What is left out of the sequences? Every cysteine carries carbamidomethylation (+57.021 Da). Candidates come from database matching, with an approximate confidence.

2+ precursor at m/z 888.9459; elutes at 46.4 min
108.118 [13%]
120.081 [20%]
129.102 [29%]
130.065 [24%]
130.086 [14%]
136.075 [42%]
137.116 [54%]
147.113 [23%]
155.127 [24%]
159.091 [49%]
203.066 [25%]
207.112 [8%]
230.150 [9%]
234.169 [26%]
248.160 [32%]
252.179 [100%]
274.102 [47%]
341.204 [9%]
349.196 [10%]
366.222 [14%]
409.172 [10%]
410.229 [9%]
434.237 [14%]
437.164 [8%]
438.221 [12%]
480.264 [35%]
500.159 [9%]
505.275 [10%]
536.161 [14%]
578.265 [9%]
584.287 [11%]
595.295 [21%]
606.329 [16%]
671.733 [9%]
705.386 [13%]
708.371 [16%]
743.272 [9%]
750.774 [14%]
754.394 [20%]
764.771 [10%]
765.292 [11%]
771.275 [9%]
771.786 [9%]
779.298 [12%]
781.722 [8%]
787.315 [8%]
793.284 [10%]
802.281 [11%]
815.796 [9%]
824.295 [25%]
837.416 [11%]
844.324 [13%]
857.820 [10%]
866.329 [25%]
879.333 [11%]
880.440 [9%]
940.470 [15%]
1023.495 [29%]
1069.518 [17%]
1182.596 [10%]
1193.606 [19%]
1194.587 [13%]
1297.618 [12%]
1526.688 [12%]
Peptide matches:
1. K(+8.01)GFNEGLWEIDNNPK(+8.01), almost certain
Mods: a heavy SILAC label on K1 and a heavy SILAC label on K15
Formula: C67[13C]12H117N17[15N]4O25
Theoretical neutral mass: 1775.8813 Da
Precursor mass error: -2.3 ppm
Interpreted peaks: 155.127: y1, 252.179: y2, 366.222: y3, 480.264: y4, 595.295: y5, 708.371: y6, 837.416: y7, 1023.495: y8, 1193.606: y10, 341.204: b3, 584.287: b5, 754.394: b7, 940.470: b8, 1069.518: b9, 1182.596: b10, 1297.618: b11, 137.116: y1-H2O, 234.169: y2-H2O, 349.196: y3-NH3, 578.265: y5-NH3, 438.221: b4-NH3, 880.440: p-NH3^2, 120.081: imm. F, 159.091: imm. W

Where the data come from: The specimen is from Homo sapiens. SILAC-labelled 293T nuclear extract; pull-down with biotinylated H2A or H2AK119ub1 mononucleosomes on streptavidin beads; light and heavy eluates combined, in-gel digested; nano-LC-MS/MS on Easy nLC 1000 with Q Exactive. Sample conditions: strain: HEK293T; material: nuclear extract pull-down; extract: mononucleosome pull-down, in-gel digest; bait: H2AK119ub1 mononucleosome and unmodified H2A mononucleosome mixed. Digestion enzyme: trypsin. Which instrument and fragmentation? Q Exactive and HCD.